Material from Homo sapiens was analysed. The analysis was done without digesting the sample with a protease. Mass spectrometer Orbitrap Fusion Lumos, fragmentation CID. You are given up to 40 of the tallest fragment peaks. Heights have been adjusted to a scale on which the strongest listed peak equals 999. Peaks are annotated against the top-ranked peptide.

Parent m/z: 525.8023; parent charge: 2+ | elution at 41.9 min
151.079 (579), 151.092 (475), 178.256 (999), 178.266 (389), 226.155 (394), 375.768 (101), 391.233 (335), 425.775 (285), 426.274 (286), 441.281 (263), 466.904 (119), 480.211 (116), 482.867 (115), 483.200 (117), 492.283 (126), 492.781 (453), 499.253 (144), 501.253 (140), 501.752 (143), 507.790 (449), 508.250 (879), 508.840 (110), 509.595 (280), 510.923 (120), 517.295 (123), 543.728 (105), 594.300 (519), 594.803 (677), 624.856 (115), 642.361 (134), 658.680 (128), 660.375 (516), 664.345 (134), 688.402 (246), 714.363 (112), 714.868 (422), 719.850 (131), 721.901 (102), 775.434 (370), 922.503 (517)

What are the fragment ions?
391.233 y3+ +PKF | 492.283 y4+ +T | 688.402 y6+ +PV | 775.434 y7+ +S | 922.503 y8+ +F | 660.375 b6+ | 642.361 b6-H2O+ | 426.274 internal VTPK

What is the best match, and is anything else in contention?
KFSPVTPKF - firm

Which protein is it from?
Zyxin (ZYX, Q15942), residues 265 to 273.

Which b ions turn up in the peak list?
b6.

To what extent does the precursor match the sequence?
-0.9 ppm, based on a calculated m/z of 525.8028.

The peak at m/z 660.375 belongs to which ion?
The ion b6+ accounts for m/z 660.375: the first 6 residues (KFSPVT), charge 1+.